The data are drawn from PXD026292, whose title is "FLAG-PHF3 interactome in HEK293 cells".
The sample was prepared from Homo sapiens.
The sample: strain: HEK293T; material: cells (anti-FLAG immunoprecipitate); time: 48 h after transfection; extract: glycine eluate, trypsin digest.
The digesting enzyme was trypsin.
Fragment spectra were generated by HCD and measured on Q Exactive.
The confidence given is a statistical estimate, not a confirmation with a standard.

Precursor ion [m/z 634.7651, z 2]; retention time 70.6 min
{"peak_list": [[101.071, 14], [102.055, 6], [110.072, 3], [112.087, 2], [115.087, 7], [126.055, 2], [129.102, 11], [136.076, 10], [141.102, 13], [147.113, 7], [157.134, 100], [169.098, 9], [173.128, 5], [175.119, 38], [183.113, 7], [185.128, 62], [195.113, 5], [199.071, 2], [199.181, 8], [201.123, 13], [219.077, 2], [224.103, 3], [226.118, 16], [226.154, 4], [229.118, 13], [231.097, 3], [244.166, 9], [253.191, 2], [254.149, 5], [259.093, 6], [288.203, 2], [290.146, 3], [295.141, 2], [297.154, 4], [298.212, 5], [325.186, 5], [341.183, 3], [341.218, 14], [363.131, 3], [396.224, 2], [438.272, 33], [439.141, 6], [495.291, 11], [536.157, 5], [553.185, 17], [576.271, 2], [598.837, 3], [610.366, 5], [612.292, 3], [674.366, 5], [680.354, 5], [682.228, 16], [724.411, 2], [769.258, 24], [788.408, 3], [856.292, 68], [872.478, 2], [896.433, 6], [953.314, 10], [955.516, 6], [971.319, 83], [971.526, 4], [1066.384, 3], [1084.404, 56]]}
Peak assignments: y1 175.12, y2 290.15, y3 439.14, y4 553.19, y5 682.23, y6 769.26, y7 856.29, y8 971.32, y9 1084.40, b2 185.13, b3 298.21, y4-NH3 536.16, y8-H2O 953.31, y9-H2O 1066.38, a2 157.13, LD-CO internal 201.12, LD internal 229.12, imm. E 102.06, imm. R-NH3 112.09
Assignment: ALLDSSENC(mmts)DR
Chance of being right: 99%
Explained intensity: 65% | Bonds covered: 9 of 10 | Protein match: Regulation of nuclear pre-mRNA domain-containing protein 2 (RPRD2, Q5VT52) | Location: 895-905 | Protein's organism: Homo sapiens | Precursor neutral mass: 1267.516 Da | Order not shown by the fragments: A1-L2